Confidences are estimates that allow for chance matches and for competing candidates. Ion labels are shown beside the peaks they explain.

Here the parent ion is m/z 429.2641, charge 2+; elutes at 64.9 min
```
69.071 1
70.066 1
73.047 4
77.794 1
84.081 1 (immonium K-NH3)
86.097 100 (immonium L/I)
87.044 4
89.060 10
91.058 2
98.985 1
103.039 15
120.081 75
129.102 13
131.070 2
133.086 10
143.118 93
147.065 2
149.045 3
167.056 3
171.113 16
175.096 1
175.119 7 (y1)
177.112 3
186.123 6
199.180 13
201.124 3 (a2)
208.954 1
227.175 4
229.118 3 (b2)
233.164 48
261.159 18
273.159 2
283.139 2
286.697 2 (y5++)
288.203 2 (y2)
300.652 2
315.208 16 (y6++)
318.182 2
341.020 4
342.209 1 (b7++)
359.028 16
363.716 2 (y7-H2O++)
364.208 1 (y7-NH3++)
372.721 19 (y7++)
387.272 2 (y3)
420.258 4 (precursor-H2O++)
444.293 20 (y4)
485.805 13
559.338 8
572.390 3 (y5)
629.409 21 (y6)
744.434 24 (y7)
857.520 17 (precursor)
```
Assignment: IDGKGVLR (99%)
Elemental formula: C37H68N12O11
Error: +0.7 ppm
Intensity explained: 38%
Backbone bonds with an ion: 7 of 7
From protein: Peroxiredoxin-2 (PRDX2, P32119)
Cleavage: one end was not made by the enzyme
Stretches of unproven order: none

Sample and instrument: organism=Homo sapiens. Recorded for this sample: strain: HEK293; material: cell lysate; extract: GFP-Trap affinity pull-down. The enzyme used for digestion was trypsin. Acquired on Q Exactive HF-X with HCD.